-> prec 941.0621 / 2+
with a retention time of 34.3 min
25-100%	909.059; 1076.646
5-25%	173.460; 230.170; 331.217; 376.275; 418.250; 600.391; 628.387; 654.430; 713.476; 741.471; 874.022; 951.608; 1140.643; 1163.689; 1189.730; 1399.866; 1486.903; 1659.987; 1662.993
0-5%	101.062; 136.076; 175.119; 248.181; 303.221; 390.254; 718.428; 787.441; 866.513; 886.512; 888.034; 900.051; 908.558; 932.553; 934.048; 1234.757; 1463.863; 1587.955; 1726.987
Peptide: (+229.16)-TSPILPLPDVM(+15.99)LLAR
Probability: 0.99
Alternatives: n/a
Modifications: a TMT 6/10/11-plex tag on the N-terminus and oxidation on M11; Formula: C83[13C]4H150N19[15N]O23S; Calculated monoisotopic mass: 1880.1008 Da; Precursor mass error: +4.7 ppm; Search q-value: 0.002; Organism: Homo sapiens; Observed mass: 1880.110 Da
Marked peaks: 175.119 y1; 718.428 y6; 1140.643 y10; 1463.863 y13; 331.217 b1; 418.250 b2; 628.387 b4; 741.471 b5; 951.608 b7; 1163.689 b9; 654.430 y6-CH4SO; 866.513 y8-CH4SO; 1076.646 y10-CH4SO; 1189.730 y11-CH4SO; 1399.866 y13-CH4SO; 1486.903 y14-CH4SO; 303.221 a1; 390.254 a2; 600.391 a4; 713.476 a5; 909.059 parent-CH4SO^2+; 230.170 cleaved tag

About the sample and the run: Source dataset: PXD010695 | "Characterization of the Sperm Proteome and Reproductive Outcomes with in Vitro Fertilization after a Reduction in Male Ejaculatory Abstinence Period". Organism(s): Homo sapiens. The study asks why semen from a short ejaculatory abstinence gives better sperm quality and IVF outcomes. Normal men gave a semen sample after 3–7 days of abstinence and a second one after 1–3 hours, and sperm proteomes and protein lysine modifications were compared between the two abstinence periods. Protein digestion was performed with trypsin. The mass spectrometer used was Orbitrap Fusion, with HCD as the fragmentation method.